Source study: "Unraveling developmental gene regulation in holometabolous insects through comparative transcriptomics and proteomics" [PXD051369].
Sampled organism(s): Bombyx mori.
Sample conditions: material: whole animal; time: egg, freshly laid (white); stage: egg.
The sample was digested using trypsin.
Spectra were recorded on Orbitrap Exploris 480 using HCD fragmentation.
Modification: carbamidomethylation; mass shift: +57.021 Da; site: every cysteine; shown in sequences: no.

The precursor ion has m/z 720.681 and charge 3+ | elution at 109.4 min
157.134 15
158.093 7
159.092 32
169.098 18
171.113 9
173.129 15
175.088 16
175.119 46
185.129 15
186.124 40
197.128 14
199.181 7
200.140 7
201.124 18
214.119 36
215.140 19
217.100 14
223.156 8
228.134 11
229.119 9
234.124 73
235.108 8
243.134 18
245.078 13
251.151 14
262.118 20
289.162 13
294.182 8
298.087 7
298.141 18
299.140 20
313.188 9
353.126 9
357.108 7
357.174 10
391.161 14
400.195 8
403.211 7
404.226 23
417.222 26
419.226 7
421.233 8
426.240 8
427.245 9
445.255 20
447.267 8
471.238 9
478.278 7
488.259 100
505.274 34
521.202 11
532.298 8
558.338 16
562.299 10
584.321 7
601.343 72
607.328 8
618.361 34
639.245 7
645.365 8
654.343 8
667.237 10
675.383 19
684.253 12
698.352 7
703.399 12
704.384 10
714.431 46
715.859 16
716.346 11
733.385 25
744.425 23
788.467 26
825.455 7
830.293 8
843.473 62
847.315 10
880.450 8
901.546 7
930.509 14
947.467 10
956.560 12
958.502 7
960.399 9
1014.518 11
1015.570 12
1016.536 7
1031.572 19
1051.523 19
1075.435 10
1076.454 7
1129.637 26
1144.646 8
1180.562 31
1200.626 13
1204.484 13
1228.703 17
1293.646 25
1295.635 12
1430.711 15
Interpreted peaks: 488.259 y4, 601.343 y5, 843.473 y7, 714.431 y6, 175.119 y1, 417.222 y3, 299.140 a2, 289.162 y2, 1204.484 b10, 1200.626 y10, 956.560 y8, 1075.435 b9, 847.315 b7, 667.237 b6-NH3, 313.188 internal LAQ, 471.238 y4-NH3, 960.399 b8, 830.293 b7-NH3, 400.195 y3-NH3, 158.093 y1-NH3, 825.455 y7-H2O, 584.321 y5-NH3
Match: YYGGNEYIDEIEILAQNR
Assignment confidence: confident, 99%
Modifications: none
Theoretical neutral mass: 2159.0171 Da
Share of listed intensity explained: 30%
Protein's organism: Bombyx mori
Measured neutral mass: 2159.021 Da